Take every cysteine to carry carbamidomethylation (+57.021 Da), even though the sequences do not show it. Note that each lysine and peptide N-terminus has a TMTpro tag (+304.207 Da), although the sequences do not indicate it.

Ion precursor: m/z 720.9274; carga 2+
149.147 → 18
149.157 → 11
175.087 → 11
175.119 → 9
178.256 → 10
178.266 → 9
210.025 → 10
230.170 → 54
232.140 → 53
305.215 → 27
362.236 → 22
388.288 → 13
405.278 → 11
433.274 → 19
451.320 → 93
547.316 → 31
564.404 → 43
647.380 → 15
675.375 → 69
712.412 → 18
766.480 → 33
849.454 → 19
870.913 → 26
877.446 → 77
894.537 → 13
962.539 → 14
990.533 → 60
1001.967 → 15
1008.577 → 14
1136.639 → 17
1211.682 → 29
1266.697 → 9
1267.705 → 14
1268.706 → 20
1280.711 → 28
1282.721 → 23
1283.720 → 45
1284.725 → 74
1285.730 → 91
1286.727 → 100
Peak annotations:
  451.320 y1 +K
  564.404 y2 +I
  766.480 y3 +W[Oxidation]
  894.537 y4 +Q
  1008.577 y5 +N
  362.236 b1 +G
  433.274 b2 +A
  547.316 b3 +N
  675.375 b4 +Q
  877.446 b5 +W[Oxidation]
  990.533 b6 +I
  405.278 a2
  647.380 a4
  849.454 a5
  962.539 a6
  712.412 parent-NH3++
  305.215 tag ion
Rank 1: GANQW[Oxidation]IK
Match confidence: 0.90
Modifications: oxidation on W5; Formula: C53[13C]14H107N13[15N]4O17; Intensity explained: 46%; Cleavages seen: 6 of 6; Protein match: Pyruvate dehydrogenase E1 component subunit alpha, somatic form, mitochondrial (Pdha1, P35486); Residues: 379-385; Taxon: Mus musculus; Neutral mass: 1439.840 Da; Order taken from the database: none

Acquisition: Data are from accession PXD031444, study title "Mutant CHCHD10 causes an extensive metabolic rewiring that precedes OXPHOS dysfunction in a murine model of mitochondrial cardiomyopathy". This one is from Mus musculus. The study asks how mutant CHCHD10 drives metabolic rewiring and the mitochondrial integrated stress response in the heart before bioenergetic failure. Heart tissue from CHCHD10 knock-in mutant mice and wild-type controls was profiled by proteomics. Recorded for this sample: material: heart. Proteolysis was carried out with trypsin. Acquisition details: instrument Orbitrap Fusion Lumos, fragmentation HCD.